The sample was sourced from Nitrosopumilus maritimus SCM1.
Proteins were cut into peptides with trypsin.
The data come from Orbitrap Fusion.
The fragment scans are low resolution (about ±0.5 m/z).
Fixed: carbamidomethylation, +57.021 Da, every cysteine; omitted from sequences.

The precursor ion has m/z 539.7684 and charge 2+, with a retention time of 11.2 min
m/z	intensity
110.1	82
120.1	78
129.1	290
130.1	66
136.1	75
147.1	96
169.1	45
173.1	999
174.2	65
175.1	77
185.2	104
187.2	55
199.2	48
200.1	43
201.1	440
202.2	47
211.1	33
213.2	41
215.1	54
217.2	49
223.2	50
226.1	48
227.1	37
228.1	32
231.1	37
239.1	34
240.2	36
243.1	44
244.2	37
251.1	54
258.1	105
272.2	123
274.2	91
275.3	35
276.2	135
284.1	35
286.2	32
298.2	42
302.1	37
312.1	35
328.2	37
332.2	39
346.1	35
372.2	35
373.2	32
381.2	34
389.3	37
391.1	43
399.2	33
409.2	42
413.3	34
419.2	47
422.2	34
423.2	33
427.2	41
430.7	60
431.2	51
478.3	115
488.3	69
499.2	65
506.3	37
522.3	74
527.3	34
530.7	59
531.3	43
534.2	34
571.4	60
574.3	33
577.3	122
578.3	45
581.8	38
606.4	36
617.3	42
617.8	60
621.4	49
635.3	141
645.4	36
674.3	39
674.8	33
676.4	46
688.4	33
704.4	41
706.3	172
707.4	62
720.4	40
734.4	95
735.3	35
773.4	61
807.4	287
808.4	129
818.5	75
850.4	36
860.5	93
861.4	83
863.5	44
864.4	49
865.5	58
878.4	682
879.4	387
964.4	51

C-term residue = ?
Lysine, written K.

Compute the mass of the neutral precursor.
It comes to 1077.522 Da, via (m/z − 1.00728) × 2.

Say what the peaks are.
147.1 → y1 +K
276.2 → y2 +E
391.1 → y3 +D
478.3 → y4 +S
577.3 → y5 +V
706.3 → y6 +E
807.4 → y7 +T
878.4 → y8 +A
201.1 → b2 +SL
272.2 → b3 +A
129.1 → y1-H2O
258.1 → y2-H2O
860.5 → y8-H2O
173.1 → a2
578.3 → y5 isotope
707.4 → y6 isotope
808.4 → y7 isotope
879.4 → y8 isotope

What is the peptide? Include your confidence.
- SLATEVSDEK (99%)

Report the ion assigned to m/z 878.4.
mz=878.4; ion=y8; description=the last 8 residues (ATEVSDEK), charge 1+

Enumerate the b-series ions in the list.
b2 and b3.